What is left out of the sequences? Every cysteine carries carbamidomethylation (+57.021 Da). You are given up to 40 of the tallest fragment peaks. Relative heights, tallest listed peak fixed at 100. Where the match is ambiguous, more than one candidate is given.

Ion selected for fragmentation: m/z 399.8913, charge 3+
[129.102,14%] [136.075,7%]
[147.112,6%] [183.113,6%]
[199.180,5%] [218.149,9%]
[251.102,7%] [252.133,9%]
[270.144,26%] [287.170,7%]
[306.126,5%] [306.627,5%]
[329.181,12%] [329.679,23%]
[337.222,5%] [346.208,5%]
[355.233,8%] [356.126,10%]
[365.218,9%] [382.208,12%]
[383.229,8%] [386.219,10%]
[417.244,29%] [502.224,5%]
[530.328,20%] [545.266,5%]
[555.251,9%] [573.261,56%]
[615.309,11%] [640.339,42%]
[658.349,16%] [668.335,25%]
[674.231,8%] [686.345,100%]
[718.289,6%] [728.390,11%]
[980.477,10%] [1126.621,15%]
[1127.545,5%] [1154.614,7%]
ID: AS(-h2o)REEILAQAK (long shot, 25%); else ASREE(-h2o)ILAQAK (long shot, 25%); else ASRE(-h2o)EILAQAK (long shot, 25%)
Too few site-determining ions to place the modification firmly.
Measured neutral mass: 1196.652 Da
Matched peaks under the best match: 640.339 = a6, 417.244 = y4, 668.335 = b6, 530.328 = y5, 1126.621 = y10, 129.102 = y1-H2O, 382.208 = b7-H2O++, 329.181 = y3-NH3, 218.149 = y2, 555.251 = b5, 147.112 = y1, 346.208 = y3

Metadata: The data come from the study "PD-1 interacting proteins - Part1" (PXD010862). Sampled organism(s): Mus musculus. Sample details: material: CD4+ effector T cells; extract: Strep-Tactin affinity purification of PD-1 complexes. Proteolysis was carried out with trypsin. Measured on Orbitrap Fusion Lumos. Note that fragments of known charge are reported as if singly charged.